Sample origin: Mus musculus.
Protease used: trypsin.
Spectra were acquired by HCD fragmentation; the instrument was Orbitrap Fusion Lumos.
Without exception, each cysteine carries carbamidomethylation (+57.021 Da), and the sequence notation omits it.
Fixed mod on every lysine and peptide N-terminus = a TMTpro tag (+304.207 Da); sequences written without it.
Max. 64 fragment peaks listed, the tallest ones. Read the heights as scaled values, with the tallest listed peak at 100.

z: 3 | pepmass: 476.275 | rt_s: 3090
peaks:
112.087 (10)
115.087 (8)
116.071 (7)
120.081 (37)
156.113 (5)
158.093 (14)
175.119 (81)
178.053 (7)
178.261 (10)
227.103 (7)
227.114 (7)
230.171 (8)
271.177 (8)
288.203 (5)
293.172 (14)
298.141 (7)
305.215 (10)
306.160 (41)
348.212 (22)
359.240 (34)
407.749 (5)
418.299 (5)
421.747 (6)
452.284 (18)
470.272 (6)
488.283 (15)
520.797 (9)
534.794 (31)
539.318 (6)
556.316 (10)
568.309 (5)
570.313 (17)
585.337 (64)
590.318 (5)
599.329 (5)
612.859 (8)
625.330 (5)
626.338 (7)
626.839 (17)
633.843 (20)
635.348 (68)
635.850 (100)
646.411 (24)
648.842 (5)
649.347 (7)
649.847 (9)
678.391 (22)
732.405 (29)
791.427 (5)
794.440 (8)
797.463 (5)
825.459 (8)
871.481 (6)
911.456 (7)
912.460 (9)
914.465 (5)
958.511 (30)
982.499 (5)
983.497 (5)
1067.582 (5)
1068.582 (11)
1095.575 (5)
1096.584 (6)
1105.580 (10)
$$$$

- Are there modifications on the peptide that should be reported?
  Modifications to report: none.

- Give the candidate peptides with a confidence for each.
  FSRFPEALR
P(correct): 0.99

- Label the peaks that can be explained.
  112.087  imm(R-NH3)
120.081  imm(F)
158.093  y1-NH3
175.119  y1
227.103  PE internal
271.177  y2-NH3
288.203  y2
293.172  y5++
298.141  PEA internal
305.215  tag ion
348.212  b3++
359.240  y3
421.747  b4++
452.284  b1
470.272  b5++
488.283  y4
534.794  b6++
539.318  b2
568.309  y5-NH3
570.313  b7++
585.337  y5
678.391  b3-NH3
732.405  y6
825.459  b4-NH3
871.481  y7-NH3
958.511  y8-NH3
1068.582  b6

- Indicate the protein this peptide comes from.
  26S proteasome non-ATPase regulatory subunit 2 (Psmd2, Q8VDM4), residues 259 to 267.

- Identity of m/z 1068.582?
  m/z 1068.582 is assigned as b6, that is, the first 6 residues (FSRFPE), charge 1+.